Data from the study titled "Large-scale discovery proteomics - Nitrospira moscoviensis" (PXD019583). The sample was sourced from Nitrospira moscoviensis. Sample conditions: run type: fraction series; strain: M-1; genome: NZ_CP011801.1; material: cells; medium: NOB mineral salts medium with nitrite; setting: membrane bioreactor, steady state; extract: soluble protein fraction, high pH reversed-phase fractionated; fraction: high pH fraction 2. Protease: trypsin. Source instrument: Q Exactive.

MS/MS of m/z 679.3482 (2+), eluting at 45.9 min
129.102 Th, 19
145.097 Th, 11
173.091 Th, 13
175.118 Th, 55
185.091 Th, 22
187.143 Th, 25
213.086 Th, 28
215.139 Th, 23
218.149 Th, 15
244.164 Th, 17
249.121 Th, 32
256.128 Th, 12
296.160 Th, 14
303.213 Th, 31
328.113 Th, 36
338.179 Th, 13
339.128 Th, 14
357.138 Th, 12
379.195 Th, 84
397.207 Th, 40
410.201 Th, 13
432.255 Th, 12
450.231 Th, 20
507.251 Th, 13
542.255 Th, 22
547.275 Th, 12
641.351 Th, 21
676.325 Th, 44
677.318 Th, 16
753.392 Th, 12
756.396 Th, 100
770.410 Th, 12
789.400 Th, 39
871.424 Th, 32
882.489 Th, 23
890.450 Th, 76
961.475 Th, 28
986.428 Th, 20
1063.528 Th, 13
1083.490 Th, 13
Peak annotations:
m/z 379.195: b4-H2O
m/z 890.450: y7
m/z 175.118: y1
m/z 676.325: y5
m/z 397.207: b4
m/z 789.400: y6
m/z 303.213: y2
m/z 187.143: int LT-CO
m/z 215.139: int LT
m/z 450.231: b5-H2O
m/z 296.160: b3
m/z 173.091: int TA
m/z 432.255: y3
m/z 547.275: y4
m/z 145.097: int TA-CO
Call: [-17.0265]-QALTATLEDEKR
Posterior probability: 0.99
Modifications: cyclisation to pyroglutamate on the N-terminus
Mass error: -4.9 ppm
Intensity explained: 47%
Bonds covered: 9 of 11
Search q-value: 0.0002
Protein: Chromosome partition protein Smc (smc, A0A0K2G869)
Protein positions: 704-715